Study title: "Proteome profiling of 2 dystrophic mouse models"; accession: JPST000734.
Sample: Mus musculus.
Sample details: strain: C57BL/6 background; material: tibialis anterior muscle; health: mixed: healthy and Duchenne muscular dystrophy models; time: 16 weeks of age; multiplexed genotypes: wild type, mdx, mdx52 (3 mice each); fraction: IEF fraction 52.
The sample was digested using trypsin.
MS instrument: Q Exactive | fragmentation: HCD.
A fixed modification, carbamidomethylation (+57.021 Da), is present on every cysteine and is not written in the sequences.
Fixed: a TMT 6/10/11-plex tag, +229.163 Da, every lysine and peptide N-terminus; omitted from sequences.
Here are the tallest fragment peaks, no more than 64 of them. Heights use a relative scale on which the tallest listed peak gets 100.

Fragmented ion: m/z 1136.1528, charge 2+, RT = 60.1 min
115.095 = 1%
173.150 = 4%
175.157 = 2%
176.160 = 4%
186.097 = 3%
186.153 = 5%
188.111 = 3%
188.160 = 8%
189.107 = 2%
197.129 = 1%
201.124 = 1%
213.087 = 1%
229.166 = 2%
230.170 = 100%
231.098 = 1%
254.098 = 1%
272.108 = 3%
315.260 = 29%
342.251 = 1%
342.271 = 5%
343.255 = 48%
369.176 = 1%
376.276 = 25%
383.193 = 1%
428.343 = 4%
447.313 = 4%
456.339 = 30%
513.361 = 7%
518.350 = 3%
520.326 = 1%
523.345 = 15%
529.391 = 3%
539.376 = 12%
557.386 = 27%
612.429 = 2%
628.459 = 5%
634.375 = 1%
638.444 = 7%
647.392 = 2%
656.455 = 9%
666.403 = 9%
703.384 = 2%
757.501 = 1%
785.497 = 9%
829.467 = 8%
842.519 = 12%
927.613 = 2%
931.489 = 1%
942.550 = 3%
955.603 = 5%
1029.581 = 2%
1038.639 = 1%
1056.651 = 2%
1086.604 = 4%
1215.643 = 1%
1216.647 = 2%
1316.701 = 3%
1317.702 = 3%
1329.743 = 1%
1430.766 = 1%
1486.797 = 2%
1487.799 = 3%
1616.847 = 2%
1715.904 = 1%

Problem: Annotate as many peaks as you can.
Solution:
376.276: y1
523.345: y2
666.403: y3
829.467: y4
942.550: y5
1029.581: y6
1086.604: y7
1215.643: y8
1316.701: y9
1486.797: y11
343.255: b1
456.339: b2
557.386: b3
656.455: b4
785.497: b5
842.519: b6
955.603: b7
1056.651: b8
1329.743: b11
539.376: b3-H2O
638.444: b4-H2O
1038.639: b8-H2O
315.260: a1
428.343: a2
529.391: a3
628.459: a4
757.501: a5
927.613: a7
201.124: int(TV)
213.087: int(TE-H2O)
231.098: int(TE)
230.170: whole tag
1216.647: y8 M+1
1317.702: y9 M+1
1487.799: y11 M+1

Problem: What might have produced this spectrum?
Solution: {"ILTVEGLTEGSLYE(me)FK": "probable"}

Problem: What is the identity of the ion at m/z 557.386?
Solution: The peak at m/z 557.386 comes from b3, that is, the first 3 residues (ILT), charge 1+.

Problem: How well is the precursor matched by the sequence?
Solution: The error is +4.2 ppm relative to the theoretical m/z of 1136.1480.

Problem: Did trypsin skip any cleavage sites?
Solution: No missed sites.

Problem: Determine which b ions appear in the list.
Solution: b1, b2, b3, b4, b5, b6, b7, b8 and b11.